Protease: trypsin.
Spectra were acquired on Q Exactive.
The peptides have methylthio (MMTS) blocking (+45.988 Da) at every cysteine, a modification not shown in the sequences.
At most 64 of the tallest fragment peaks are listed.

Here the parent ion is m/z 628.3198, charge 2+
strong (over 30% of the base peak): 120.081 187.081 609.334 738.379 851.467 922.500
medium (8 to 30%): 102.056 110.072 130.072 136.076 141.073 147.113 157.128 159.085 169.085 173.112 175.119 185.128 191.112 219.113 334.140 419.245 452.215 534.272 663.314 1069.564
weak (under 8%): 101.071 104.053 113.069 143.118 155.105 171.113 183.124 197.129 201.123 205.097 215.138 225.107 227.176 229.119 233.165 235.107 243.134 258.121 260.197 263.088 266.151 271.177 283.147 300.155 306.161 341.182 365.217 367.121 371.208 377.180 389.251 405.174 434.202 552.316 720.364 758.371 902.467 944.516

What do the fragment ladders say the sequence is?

With a charge of 2+, the precursor at m/z 628.3198 amounts to 1254.625 Da as a neutral molecule.

y series | from C-terminus | start H2O + H+ (19.018):
y1 175.119: +156.101 = R
y3 389.251: +214.132 = possibly L/I + T
y4 552.316: +163.065 = Y
y5 609.334: +57.018 = G
y6 738.379: +129.045 = E
y7 851.467: +113.088 = L/I
y8 922.500: +71.033 = A
y9 1069.564: +147.064 = F
Taking the last y ion from MH+ leaves 186.07 = possibly W, or A + D, or E + G

b series, read from the N-terminus, beginning at a proton (1.007):
b(n) 334.140: +333.133 = possibly F + W, or M(+15.99) + W
b(n) 405.174: +71.034 = A

What the steps support is [186.07]FALEGY[214.132]R; they leave the rest open. Any L could be I.

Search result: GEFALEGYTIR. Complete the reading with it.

The gap of 186.07 is GE, calculated 186.064.
The gap of 214.132 is TI, calculated 214.132.
Calculated mass 1254.624 Da; observed 1254.625 Da.

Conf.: 0.99
Peak annotations: 102.056 (Imm-E), 120.081 (Imm-F), 136.076 (Imm-Y), 175.119 (y1+), 185.128 (int(AL)), 197.129 (int(TI-H2O)), 215.138 (int(TI)), 219.113 (int(FA)), 243.134 (int(LE)), 271.177 (y2-NH3+), 300.155 (int(LEG)), 334.140 (b3+), 377.180 (a4+), 389.251 (y3+), 405.174 (b4+), 552.316 (y4+), 609.334 (y5+), 720.364 (y6-H2O+), 738.379 (y6+), 851.467 (y7+), 922.500 (y8+), 1069.564 (y9+)